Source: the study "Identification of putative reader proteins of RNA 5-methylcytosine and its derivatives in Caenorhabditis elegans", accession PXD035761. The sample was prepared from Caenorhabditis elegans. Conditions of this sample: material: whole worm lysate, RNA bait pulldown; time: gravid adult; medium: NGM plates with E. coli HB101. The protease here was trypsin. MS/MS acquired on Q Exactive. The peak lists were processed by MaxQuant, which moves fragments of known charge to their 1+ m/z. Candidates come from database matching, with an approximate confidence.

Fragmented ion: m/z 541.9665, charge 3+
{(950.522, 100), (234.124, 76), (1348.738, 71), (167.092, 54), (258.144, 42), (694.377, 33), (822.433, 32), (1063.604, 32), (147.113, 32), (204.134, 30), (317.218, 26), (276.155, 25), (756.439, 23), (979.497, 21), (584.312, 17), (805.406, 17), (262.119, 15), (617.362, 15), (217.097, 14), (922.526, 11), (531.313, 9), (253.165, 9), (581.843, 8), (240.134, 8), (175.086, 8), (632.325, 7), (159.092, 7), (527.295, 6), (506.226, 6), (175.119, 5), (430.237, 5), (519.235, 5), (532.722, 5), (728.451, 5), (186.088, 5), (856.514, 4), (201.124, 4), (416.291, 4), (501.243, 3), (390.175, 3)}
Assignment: IRPEFIH[Carbamidomethyl]LVADEK
Confidence in the match: fairly confident
Alternatives: none found
Chemical formula: C74H118N20O21; Theoretical neutral mass: 1622.8780 Da; Mass error: -0.2 ppm; Matched intensity: 48%; Cleavages seen: 7 of 12; Protein's organism: Caenorhabditis elegans
Fragment ions:
| m/z | ion |
|---|---|
| 147.113 | y(1) |
| 175.119 | b(3)-H2O^2+ |
| 240.134 | b(4)-NH3^2+ |
| 253.165 | b(2)-NH3 |
| 258.144 | y(2)-H2O |
| 276.155 | y(2) |
| 581.843 | b(9)^2+ |
| 617.362 | b(10)^2+ |
| 756.439 | b(6) |
| 922.526 | a(7) |
| 950.522 | b(7) |
| 1063.604 | b(8) |
| 1348.738 | b(11) |